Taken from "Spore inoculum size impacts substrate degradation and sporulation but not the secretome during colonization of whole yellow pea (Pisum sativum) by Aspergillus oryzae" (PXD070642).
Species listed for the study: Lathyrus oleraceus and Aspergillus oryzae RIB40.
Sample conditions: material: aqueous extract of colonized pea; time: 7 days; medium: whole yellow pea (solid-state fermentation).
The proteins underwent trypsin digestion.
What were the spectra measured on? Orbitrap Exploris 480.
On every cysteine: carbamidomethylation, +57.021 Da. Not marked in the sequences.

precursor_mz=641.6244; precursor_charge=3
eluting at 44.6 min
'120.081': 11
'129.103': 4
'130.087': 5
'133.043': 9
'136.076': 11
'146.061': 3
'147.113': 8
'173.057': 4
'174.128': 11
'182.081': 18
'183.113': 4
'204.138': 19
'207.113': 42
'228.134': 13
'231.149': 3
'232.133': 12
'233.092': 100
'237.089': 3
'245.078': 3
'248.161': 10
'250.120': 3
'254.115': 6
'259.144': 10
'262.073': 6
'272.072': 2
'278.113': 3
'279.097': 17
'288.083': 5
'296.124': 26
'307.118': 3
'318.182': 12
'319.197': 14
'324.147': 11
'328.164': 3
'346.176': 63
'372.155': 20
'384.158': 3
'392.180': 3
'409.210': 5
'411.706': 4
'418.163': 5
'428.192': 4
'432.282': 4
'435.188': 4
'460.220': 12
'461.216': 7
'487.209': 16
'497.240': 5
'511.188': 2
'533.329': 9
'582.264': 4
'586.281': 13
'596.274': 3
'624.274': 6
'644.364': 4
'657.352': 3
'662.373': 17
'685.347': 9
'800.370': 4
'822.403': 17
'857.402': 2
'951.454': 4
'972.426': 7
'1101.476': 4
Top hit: WHYVVDGDECETIATK
Assignment confidence: 0.99
Competing matches: n/a
PTMs: only the fixed ones; Formula: C84H123N21O29S; Precursor error: -0.1 ppm; Matched intensity: 29%; Bonds covered: 14 of 15; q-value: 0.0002; Observed mass: 1921.851 Da; Order taken from the database: W1-H2
Ion assignments:
* 129.103 = y(1)-18
* 130.087 = y(1)-17
* 133.043 = imm(C(cam))
* 136.076 = imm(Y)
* 147.113 = y(1)
* 248.161 = y(2)
* 288.083 = internal-DGD
* 319.197 = y(3)
* 324.147 = b(2)
* 411.706 = y(7)^2
* 432.282 = y(4)
* 487.209 = b(3)
* 533.329 = y(5)
* 586.281 = b(4)
* 644.364 = y(6)-18
* 657.352 = a(5)
* 662.373 = y(6)
* 685.347 = b(5)
* 800.370 = b(6)
* 822.403 = y(7)
* 857.402 = b(7)
* 951.454 = y(8)
* 972.426 = b(8)
* 1101.476 = b(9)